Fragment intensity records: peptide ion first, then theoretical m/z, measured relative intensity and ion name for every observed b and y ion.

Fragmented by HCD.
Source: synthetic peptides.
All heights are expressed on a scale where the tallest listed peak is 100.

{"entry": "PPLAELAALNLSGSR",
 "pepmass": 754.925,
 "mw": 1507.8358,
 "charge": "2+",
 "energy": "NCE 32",
 "mz_values": [175.119, 195.113, 308.197, 319.172, 379.234, 406.204, 508.277, 519.289, 621.361, 633.331, 692.398, 706.399, 746.416, 763.435, 817.453, 876.519, 888.490, 990.562, 1001.574, 1103.646, 1130.616, 1201.654, 1314.738, 1411.790],
 "intensity_values": [19, 12, 26, 6, 34, 10, 40, 8, 19, 26, 14, 40, 46, 13, 69, 6, 100, 5, 66, 3, 52, 79, 47, 41],
 "label": ["y(1)+", "b(2)+", "b(3)+", "y(3)+", "b(4)+", "y(4)+", "b(5)+", "y(5)+", "b(6)+", "y(6)+", "b(7)+", "y(14)++", "y(7)+", "b(8)+", "y(8)+", "b(9)+", "y(9)+", "b(10)+", "y(10)+", "b(11)+", "y(11)+", "y(12)+", "y(13)+", "y(14)+"]}

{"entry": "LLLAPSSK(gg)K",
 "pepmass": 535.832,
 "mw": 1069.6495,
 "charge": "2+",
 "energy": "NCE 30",
 "mz_values": [227.175, 330.687, 340.259, 366.206, 389.251, 411.297, 476.283, 479.290, 563.315, 660.367, 731.405, 844.489, 957.573],
 "intensity_values": [57, 30, 25, 4, 3, 6, 5, 1, 5, 100, 39, 45, 3],
 "label": ["b(2)+", "y(5)++", "b(3)+", "y(6)++", "y(2)+", "b(4)+", "y(3)+", "y(8)++", "y(4)+", "y(5)+", "y(6)+", "y(7)+", "y(8)+"]}

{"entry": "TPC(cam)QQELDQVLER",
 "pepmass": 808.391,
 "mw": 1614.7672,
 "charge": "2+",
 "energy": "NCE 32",
 "mz_values": [175.119, 199.108, 304.162, 359.138, 417.246, 487.197, 516.314, 615.255, 629.325, 644.373, 709.341, 744.298, 757.867, 759.400, 857.382, 872.484, 972.409, 1001.526, 1100.468, 1129.585, 1199.536, 1257.643, 1417.674, 1514.727],
 "intensity_values": [39, 27, 27, 18, 48, 28, 22, 18, 2, 81, 16, 14, 100, 65, 4, 73, 10, 86, 5, 79, 4, 52, 50, 2],
 "label": ["y(1)+", "b(2)+", "y(2)+", "b(3)+", "y(3)+", "b(4)+", "y(4)+", "b(5)+", "y(10)++", "y(5)+", "y(11)++", "b(6)+", "y(12)++", "y(6)+", "b(7)+", "y(7)+", "b(8)+", "y(8)+", "b(9)+", "y(9)+", "b(10)+", "y(10)+", "y(11)+", "y(12)+"]}

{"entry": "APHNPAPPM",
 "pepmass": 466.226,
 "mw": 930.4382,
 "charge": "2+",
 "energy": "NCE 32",
 "mz_values": [150.058, 169.097, 247.111, 259.130, 294.648, 306.156, 343.174, 344.164, 420.199, 517.252, 588.289, 685.342],
 "intensity_values": [2, 4, 88, 12, 4, 7, 14, 100, 42, 22, 44, 6],
 "label": ["y(1)+", "b(2)+", "y(2)+", "b(5)++", "b(6)++", "b(3)+", "b(7)++", "y(3)+", "b(4)+", "b(5)+", "b(6)+", "b(7)+"]}

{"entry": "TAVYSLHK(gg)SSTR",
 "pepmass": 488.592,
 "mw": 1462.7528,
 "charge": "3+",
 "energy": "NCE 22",
 "mz_values": [173.092, 272.160, 415.217, 450.231, 471.759, 515.275, 596.807, 646.341, 681.860, 692.369],
 "intensity_values": [22, 6, 2, 2, 2, 12, 57, 100, 13, 2],
 "label": ["b(2)+", "b(3)+", "y(6)++", "y(4)+", "y(7)++", "y(8)++", "y(9)++", "y(10)++", "y(11)++", "y(5)+"]}